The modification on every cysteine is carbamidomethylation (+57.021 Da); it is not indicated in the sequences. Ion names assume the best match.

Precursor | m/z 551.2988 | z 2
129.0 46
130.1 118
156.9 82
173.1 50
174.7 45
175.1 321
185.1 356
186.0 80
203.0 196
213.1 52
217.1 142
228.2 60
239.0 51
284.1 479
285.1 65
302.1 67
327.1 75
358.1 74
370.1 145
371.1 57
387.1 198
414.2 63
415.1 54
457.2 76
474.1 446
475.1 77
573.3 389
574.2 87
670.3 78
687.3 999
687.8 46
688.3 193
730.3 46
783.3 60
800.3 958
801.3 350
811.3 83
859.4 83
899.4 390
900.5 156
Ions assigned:
| m/z | ion |
|---|---|
| 387.1 | y3 +PDR |
| 474.1 | y4 +S |
| 573.3 | y5 +V |
| 687.3 | y6 +N |
| 800.3 | y7 +L |
| 899.4 | y8 +V |
| 203.0 | b2 +TT |
| 302.1 | b3 +V |
| 370.1 | y3-NH3 |
| 457.2 | y4-NH3 |
| 670.3 | y6-NH3 |
| 783.3 | y7-NH3 |
| 185.1 | b2-H2O |
| 284.1 | b3-H2O |
| 175.1 | y1 or a2 |
| 475.1 | y4 isotope |
| 574.2 | y5 isotope |
| 801.3 | y7 isotope |
| 900.5 | y8 isotope |
Leading candidate: TTVLNVSPDR
Conf.: 99%
Alternatives: none
Theoretical neutral mass: 1100.5826 Da; Precursor error: +0.4 ppm; Cleavages seen: 6 of 9; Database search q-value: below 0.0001; Precursor neutral mass: 1100.583 Da; Order not shown by the fragments: P8-R10

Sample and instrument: The analysed material came from Trichodesmium erythraeum IMS101. Sample conditions: strain: IMS101. Protein digestion was performed with trypsin. MS used: Orbitrap Fusion. Fragments were measured at unit resolution, so match them within 0.5 m/z.